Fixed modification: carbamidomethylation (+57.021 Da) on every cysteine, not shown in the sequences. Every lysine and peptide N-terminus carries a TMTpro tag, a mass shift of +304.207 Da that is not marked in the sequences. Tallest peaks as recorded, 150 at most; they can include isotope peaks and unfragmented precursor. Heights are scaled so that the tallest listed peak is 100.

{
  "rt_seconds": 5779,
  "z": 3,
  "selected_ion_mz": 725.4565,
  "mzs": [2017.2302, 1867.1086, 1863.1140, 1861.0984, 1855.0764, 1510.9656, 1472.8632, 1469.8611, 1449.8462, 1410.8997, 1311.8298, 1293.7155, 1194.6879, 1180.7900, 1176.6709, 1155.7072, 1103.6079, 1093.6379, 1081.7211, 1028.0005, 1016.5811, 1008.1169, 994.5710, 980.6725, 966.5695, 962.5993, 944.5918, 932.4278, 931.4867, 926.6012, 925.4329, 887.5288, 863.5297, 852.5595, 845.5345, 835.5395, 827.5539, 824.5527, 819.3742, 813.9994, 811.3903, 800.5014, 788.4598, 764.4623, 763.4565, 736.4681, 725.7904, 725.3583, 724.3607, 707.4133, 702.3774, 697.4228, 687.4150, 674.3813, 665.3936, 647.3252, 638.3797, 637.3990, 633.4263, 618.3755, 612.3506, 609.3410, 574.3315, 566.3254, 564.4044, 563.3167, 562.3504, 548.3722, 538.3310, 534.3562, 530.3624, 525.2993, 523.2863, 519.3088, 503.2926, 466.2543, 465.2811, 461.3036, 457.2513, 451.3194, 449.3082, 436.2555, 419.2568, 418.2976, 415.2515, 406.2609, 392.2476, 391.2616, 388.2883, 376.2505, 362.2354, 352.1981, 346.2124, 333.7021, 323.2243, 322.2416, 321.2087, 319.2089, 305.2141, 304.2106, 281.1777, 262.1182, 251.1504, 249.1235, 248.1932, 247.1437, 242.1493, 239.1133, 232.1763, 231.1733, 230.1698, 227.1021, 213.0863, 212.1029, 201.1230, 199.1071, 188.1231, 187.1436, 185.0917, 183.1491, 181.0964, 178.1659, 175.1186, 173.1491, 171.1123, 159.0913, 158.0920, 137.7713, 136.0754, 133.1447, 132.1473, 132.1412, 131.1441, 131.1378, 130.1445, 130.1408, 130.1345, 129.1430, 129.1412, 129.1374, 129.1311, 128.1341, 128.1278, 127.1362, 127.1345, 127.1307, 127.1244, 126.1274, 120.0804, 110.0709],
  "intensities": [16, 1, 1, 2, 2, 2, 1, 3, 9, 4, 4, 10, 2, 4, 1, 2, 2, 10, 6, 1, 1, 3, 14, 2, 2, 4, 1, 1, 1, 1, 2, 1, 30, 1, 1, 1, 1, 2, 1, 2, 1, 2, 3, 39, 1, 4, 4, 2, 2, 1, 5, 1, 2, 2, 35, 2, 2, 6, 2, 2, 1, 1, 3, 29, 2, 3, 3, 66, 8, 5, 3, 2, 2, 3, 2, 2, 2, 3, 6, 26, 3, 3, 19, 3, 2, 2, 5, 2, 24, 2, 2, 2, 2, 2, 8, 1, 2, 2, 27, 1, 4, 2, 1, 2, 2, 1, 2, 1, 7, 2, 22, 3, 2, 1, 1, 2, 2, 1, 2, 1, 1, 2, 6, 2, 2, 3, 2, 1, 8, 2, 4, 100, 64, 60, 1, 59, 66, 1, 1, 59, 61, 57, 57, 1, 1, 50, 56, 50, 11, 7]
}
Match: NFVVVMVTKPK
Posterior probability: 99%
Other contenders: none
Calculated mass: 2173.3479 Da
Mass error: -0.1 ppm
Share of listed intensity explained: 79%
Order not shown by the fragments: none
Fragment matches: Imm-F at 120.0804, tag reporter at 126.1274, tag reporter at 127.1244, tag reporter at 127.1307, tag reporter at 127.1345, tag reporter at 127.1362, tag reporter at 128.1278, tag reporter at 128.1341, tag reporter at 129.1311, tag reporter at 129.1374, tag reporter at 129.1412, tag reporter at 129.1430, tag reporter at 130.1345, tag reporter at 130.1408, tag reporter at 130.1445, tag reporter at 131.1378, tag reporter at 131.1441, tag reporter at 132.1412, tag reporter at 132.1473, tag reporter at 133.1447, VT internal at 201.1230, FV internal at 247.1437, tag ion at 305.2141, FVV internal at 346.2124, a1 at 391.2616, b1 at 419.2568, y1 at 451.3194, y2-H2O at 530.3624, TK internal at 534.3562, a2 at 538.3310, y2 at 548.3722, b2 at 566.3254, VTK internal at 633.4263, a3 at 637.3990, b3 at 665.3936, a4 at 736.4681, b4 at 764.4623, b9 2+ at 813.9994, a5 at 835.5395, b5 at 863.5297, a6 at 966.5695, y3 at 980.6725, b6 at 994.5710, y4 at 1081.7211, b7 at 1093.6379, b8-H2O at 1176.6709, y5 at 1180.7900, b8 at 1194.6879, y6 at 1311.8298, y7 at 1410.8997

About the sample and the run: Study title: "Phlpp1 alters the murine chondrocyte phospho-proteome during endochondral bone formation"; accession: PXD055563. The analysed material came from Mus musculus. Proteins were proteolysed with trypsin. The measurements were made on Orbitrap Fusion Lumos.